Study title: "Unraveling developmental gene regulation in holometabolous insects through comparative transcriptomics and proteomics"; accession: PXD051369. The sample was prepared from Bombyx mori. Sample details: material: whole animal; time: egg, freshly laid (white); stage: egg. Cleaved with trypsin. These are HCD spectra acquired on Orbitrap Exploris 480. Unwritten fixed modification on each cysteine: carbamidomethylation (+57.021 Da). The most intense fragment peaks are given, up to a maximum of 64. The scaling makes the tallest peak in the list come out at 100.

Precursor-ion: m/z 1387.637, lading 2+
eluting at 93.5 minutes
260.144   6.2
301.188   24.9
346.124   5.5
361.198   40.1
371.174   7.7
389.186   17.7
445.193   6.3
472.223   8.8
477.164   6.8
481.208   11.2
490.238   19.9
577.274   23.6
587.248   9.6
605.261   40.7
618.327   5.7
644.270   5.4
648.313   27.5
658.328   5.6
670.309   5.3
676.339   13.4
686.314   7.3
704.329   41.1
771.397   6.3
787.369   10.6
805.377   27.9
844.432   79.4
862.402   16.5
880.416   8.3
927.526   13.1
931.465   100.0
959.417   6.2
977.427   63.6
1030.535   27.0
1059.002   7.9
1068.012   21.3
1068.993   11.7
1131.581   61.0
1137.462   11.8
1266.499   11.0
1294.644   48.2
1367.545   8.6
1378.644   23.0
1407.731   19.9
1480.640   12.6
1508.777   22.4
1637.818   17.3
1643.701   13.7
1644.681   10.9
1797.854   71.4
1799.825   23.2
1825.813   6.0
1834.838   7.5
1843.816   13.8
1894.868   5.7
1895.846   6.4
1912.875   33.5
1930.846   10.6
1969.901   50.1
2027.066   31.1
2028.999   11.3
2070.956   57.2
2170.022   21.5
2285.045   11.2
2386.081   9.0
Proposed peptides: {"KMETDVTGDCETLYTVSPVASEWR": "almost certain"}
Modifications: only the fixed ones
Molecular formula: C118H184N30O43S2
Matched intensity: 85%
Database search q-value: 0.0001
Precursor neutral mass: 2773.259 Da
Marked peaks: y8 = 931.465, y7 = 844.432, y15 = 1797.854, b9 = 977.427, y10 = 1131.581, y18 = 2070.956, y17 = 1969.901, y11 = 1294.644, b6 = 704.329, b5 = 605.261, y2 = 361.198, y16 = 1912.875, b7 = 805.377, y5 = 648.313, y9 = 1030.535, y4 = 577.274, p-H2O^2 = 1378.644, y13 = 1508.777, y19 = 2170.022, y12 = 1407.731, b4 = 490.238, b3 = 389.186, y14 = 1637.818, b8 = 862.402, b16 = 1843.816, b14 = 1643.701, a6 = 676.339, b13 = 1480.640, b10 = 1137.462, b21 = 2285.045, b11 = 1266.499, b7-H2O = 787.369, b17 = 1930.846, b5-H2O = 587.248, y21 = 2386.081, b4-H2O = 472.223, b12 = 1367.545, b3-H2O = 371.174, b6-H2O = 686.314, internal-METD = 477.164, y16-NH3 = 1895.846, internal-ETDV = 445.193, b2 = 260.144, b9-H2O = 959.417, b16-H2O = 1825.813, y16-H2O = 1894.868, internal-ETD = 346.124